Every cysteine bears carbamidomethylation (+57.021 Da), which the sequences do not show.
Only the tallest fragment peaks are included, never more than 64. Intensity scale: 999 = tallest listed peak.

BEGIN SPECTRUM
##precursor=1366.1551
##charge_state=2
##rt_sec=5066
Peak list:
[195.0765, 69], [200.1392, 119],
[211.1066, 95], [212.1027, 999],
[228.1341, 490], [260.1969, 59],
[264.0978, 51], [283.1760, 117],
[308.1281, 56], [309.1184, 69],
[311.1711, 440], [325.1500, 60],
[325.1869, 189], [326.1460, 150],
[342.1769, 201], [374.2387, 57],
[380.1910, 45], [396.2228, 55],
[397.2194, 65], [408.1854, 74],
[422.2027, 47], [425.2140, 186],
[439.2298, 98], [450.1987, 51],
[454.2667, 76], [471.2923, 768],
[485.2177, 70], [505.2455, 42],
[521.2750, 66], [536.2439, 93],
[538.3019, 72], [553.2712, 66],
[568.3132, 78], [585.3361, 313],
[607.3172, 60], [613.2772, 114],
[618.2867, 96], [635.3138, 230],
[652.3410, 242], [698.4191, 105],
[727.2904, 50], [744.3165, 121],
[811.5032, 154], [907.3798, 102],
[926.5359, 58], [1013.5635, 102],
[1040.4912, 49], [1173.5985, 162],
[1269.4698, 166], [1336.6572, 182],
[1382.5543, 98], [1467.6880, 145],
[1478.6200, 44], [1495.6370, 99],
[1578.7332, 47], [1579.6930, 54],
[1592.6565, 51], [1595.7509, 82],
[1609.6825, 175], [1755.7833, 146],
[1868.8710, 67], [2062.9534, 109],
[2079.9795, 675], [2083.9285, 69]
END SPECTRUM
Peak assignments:
200.1392 a2
211.1066 b2-NH3
212.1027 int. NP
228.1341 b2
260.1969 y2
311.1711 int. PNV
325.1500 b3-NH3
325.1869 int. LNP
326.1460 int. NPN
342.1769 b3
374.2387 y3
422.2027 b4-NH3
425.2140 int. NPNV
439.2298 b4
454.2667 y4-NH3
471.2923 y4
485.2177 int. PNLC
536.2439 b5-NH3
553.2712 b5
568.3132 y5-NH3
585.3361 y5
613.2772 int. PNLCQ
635.3138 b6-NH3
652.3410 b6
698.4191 y6
744.3165 int. PNLCQM
811.5032 y7
926.5359 y8
1013.5635 y9
1040.4912 y17++
1173.5985 y10
1336.6572 y11
1467.6880 y12
1578.7332 y13-NH3
1595.7509 y13
1755.7833 y14
1868.8710 y15
2062.9534 y17-NH3
2079.9795 y17
Proposed peptides:
1. NLNPNVPNLCQMYCSDLLNPNLK: near certain, 99%
Modified residues: only the fixed ones; Molecular formula: C116H187N33O37S3; Calculated monoisotopic mass: 2730.2928 Da; Precursor error: +1.1 ppm; Share of listed intensity explained: 80%; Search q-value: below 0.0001

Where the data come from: The biological material was derived from Ovis aries. Sample details: strain: hair sheep. Proteins were digested with trypsin. The instrument in this experiment was Q Exactive Plus.